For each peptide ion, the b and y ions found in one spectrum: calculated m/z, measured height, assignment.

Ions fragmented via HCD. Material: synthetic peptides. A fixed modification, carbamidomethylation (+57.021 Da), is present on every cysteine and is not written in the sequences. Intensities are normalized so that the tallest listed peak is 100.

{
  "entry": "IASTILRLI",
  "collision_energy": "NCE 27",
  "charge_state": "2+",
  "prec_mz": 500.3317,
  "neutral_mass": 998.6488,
  "mzs": [132.1019, 185.1284, 245.1860, 272.1605, 314.2312, 364.7551, 373.2082, 378.2423, 401.2871, 408.2711, 434.7844, 486.2922, 514.3712, 627.4552, 728.5029, 755.4774, 815.5349, 868.5615, 886.5720],
  "intensities": [3, 41, 2, 5, 1, 1, 3, 2, 8, 1, 6, 2, 32, 23, 20, 4, 100, 6, 37],
  "annotation": ["y_1", "b_2", "y_2", "b_3", "y_5++", "y_6++", "b_4", "b_7++", "y_3", "y_7++", "b_8++", "b_5", "y_4", "y_5", "y_6", "b_7", "y_7", "b_8", "y_8"]
}

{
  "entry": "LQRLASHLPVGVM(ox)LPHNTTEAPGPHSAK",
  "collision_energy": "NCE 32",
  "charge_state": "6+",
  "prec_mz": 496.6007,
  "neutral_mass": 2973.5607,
  "mzs": [147.1128, 218.1499, 231.7941, 242.1499, 270.1505, 298.6612, 305.1819, 347.1876, 382.7061, 403.7352, 442.2408, 460.2773, 481.9040, 497.7513, 508.8036, 539.2936, 548.2751, 558.3378, 586.8486, 596.3151, 636.3828, 669.4042, 673.8260, 686.0142, 693.3679, 709.9005, 722.3524, 764.4050, 806.4631, 852.4121, 893.4476, 919.5472, 930.4571],
  "intensities": [25, 4, 6, 5, 7, 6, 12, 100, 13, 71, 7, 69, 6, 21, 19, 26, 5, 9, 57, 31, 23, 10, 5, 6, 75, 8, 13, 15, 23, 7, 6, 24, 7],
  "annotation": ["y_1", "y_2", "y_7+++", "b_2", "y_5++", "y_6++", "y_3", "y_7++", "y_8++", "b_7++", "y_4", "b_8++", "y_14+++", "y_10++", "b_9++", "y_5", "y_11++", "b_10++", "b_11++", "y_6", "b_12++", "b_6", "y_13++", "y_20+++", "y_7", "b_13++", "y_14++", "y_8", "b_7", "y_16++", "y_9", "b_8", "y_18++"]
}

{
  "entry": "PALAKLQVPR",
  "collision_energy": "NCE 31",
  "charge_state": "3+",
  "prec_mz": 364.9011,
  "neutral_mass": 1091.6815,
  "mzs": [169.0972, 175.1190, 272.1717, 282.1812, 353.2183, 370.7425, 371.2401, 406.2610, 462.8031, 498.3217, 499.2987, 612.3828, 740.4777, 811.5148],
  "intensities": [38, 19, 38, 17, 13, 46, 51, 32, 22, 46, 73, 100, 38, 40],
  "annotation": ["b_2", "y_1", "y_2", "b_3", "b_4", "y_6++", "y_3", "y_7++", "y_8++", "y_9++", "y_4", "y_5", "y_6", "y_7"]
}

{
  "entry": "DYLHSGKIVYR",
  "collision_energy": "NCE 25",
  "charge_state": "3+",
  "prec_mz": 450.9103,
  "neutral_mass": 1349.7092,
  "mzs": [175.1190, 219.1290, 275.6710, 279.0975, 338.1823, 339.7185, 368.2292, 401.1981, 411.7452, 437.2507, 457.7402, 480.2747, 529.2405, 536.8167, 550.3348, 616.2725, 618.3484, 735.4512, 801.3890, 822.4832],
  "intensities": [9, 2, 9, 23, 20, 4, 2, 5, 16, 47, 7, 59, 4, 100, 19, 3, 7, 6, 13, 15],
  "annotation": ["y_1", "y_3++", "y_4++", "b_2", "y_2", "y_5++", "y_6++", "b_7++", "y_7++", "y_3", "b_8++", "y_8++", "b_4", "y_9++", "y_4", "b_5", "y_10++", "y_6", "b_7", "y_7"]
}

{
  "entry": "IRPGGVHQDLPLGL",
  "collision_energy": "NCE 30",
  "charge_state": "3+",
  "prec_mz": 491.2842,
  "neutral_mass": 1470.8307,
  "mzs": [132.1019, 189.1234, 270.1924, 302.2074, 359.2114, 399.2602, 423.2407, 480.7541, 537.2961, 580.3566, 585.8226, 642.3646, 717.4155, 960.5010, 1073.5851],
  "intensities": [86, 42, 4, 1, 3, 2, 8, 82, 100, 3, 35, 8, 5, 5, 7],
  "annotation": ["y_1", "y_2", "b_2", "y_3", "b_7++", "y_4", "b_8++", "b_9++", "b_10++", "b_6", "b_11++", "b_12++", "b_7", "b_9", "b_10"]
}

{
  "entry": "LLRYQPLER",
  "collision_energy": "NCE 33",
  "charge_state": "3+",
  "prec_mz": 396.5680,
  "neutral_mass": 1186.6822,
  "mzs": [175.1190, 192.1419, 227.1754, 257.6528, 273.6736, 304.1616, 337.7029, 383.2765, 386.2292, 403.2138, 417.2456, 481.2643, 514.2984, 537.8063, 546.3398, 642.3569, 674.3984, 805.4203],
  "intensities": [53, 2, 5, 15, 1, 30, 1, 17, 1, 1, 35, 34, 100, 94, 9, 4, 18, 11],
  "annotation": ["y_1", "b_3++", "b_2", "y_4++", "b_4++", "y_2", "b_5++", "b_3", "b_6++", "y_6++", "y_3", "y_7++", "y_4", "y_8++", "b_4", "y_5", "b_5", "y_6"]
}

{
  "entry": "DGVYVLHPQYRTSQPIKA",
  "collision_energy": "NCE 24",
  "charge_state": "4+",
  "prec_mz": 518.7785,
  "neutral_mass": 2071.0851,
  "mzs": [173.0557, 218.1499, 272.1241, 430.2385, 435.1874, 475.9247, 513.6194, 534.2559, 546.6423, 600.9967, 634.0195, 644.8541, 647.3399, 653.0267, 713.3835, 769.9255, 819.4597],
  "intensities": [4, 2, 8, 2, 1, 3, 16, 1, 15, 100, 7, 6, 1, 3, 3, 4, 1],
  "annotation": ["b_2", "y_2", "b_3", "y_11+++", "b_4", "y_12+++", "y_13+++", "b_5", "y_14+++", "y_15+++", "y_16+++", "y_11++", "b_6", "y_17+++", "y_12++", "y_13++", "y_14++"]
}

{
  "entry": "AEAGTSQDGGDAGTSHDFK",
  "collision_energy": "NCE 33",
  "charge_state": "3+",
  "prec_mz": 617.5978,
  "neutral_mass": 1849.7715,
  "mzs": [147.1128, 201.0870, 272.1241, 294.1812, 317.1532, 329.1456, 396.1878, 409.2082, 430.1932, 431.7063, 489.2198, 517.2253, 546.2671, 603.7547, 633.2991, 667.7840, 711.3000, 734.3468, 761.8239, 790.3346, 791.3682, 825.8531, 862.4053, 977.4323, 1034.4537, 1091.4752, 1206.5022],
  "intensities": [15, 98, 12, 44, 4, 5, 5, 10, 100, 10, 4, 5, 14, 13, 16, 6, 22, 13, 14, 15, 34, 18, 21, 6, 9, 22, 22],
  "annotation": ["y_1", "b_2", "b_3", "y_2", "y_5++", "b_4", "y_7++", "y_3", "b_5", "y_8++", "y_9++", "b_6", "y_4", "y_12++", "y_5", "y_13++", "y_14++", "y_6", "y_15++", "y_16++", "y_7", "y_17++", "y_8", "y_9", "y_10", "y_11", "y_12"]
}

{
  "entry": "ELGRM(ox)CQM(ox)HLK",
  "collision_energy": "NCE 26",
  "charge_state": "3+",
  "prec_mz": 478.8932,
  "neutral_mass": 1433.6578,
  "mzs": [147.1128, 243.1339, 260.1969, 397.2558, 416.6938, 490.2115, 544.2912, 568.2621, 588.2413, 596.7728, 644.7834, 653.3149, 672.3497, 832.3804],
  "intensities": [16, 6, 10, 5, 2, 2, 9, 1, 9, 100, 10, 12, 5, 1],
  "annotation": ["y_1", "b_2", "y_2", "y_3", "y_6++", "y_7++", "y_4", "y_8++", "b_9++", "y_9++", "b_10++", "y_10++", "y_5", "y_6"]
}

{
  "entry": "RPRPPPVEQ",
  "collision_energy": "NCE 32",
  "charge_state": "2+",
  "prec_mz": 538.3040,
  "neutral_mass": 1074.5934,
  "mzs": [147.0764, 254.1611, 400.7481, 410.2623, 465.2694, 569.2930, 666.3457, 822.4468, 919.4996],
  "intensities": [40, 28, 16, 47, 100, 26, 67, 26, 67],
  "annotation": ["y_1", "b_2", "b_7++", "b_3", "b_8++", "y_5", "y_6", "y_7", "y_8"]
}

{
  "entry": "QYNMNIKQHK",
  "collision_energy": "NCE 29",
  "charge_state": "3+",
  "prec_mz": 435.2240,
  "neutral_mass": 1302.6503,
  "mzs": [147.1128, 284.1717, 327.2083, 384.2298, 412.2303, 449.7500, 506.7715, 540.3253, 579.2797, 588.3032, 653.4093, 767.4523],
  "intensities": [100, 32, 7, 26, 30, 54, 94, 60, 41, 9, 34, 40],
  "annotation": ["y_1", "y_2", "y_5++", "y_6++", "y_3", "y_7++", "y_8++", "y_4", "b_9++", "y_9++", "y_5", "y_6"]
}